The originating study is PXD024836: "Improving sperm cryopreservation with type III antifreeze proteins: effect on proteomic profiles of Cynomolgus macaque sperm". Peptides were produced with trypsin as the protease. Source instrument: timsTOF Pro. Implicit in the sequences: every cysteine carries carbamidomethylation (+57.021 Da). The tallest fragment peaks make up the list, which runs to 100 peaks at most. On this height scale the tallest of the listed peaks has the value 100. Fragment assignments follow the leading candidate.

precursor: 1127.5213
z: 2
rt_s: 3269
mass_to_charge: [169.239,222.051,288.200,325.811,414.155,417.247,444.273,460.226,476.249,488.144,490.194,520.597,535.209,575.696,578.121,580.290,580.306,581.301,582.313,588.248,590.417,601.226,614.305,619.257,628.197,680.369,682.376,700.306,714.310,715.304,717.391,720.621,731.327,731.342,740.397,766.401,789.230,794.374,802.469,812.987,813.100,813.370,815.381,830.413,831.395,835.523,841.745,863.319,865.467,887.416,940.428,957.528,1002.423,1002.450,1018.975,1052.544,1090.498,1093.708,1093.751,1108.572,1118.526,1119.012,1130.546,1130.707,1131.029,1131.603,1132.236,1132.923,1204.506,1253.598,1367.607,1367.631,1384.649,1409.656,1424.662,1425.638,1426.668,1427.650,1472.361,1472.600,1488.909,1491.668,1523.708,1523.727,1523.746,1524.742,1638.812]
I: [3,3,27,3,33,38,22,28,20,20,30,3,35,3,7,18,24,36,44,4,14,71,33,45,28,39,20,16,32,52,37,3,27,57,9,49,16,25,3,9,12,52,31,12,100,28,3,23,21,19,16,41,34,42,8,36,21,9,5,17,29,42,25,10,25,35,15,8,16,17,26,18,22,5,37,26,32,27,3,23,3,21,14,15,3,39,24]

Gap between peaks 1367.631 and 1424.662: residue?
Gap: 57.031 | Match: glycine (G) | Residue mass: 57.021

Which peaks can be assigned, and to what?
288.200 y2 | 417.247 y3 | 580.306 y4 | 766.401 y6 | 865.467 y7 | 1367.631 y12 | 1424.662 y13 | 1523.727 y14 | 731.342 b6 | 830.413 b7 | 887.416 b8 | 1002.450 b9 | 1204.506 b11 | 488.144 b4-NH3 | 601.226 b5-NH3 | 714.310 b6-NH3 | 813.370 b7-NH3 | 1118.526 parent-H2O 2+ | 1119.012 parent-NH3 2+ | 490.194 internal TDCL

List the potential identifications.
{"QTDCLLVGDSDGQVSVYELR": "99%"}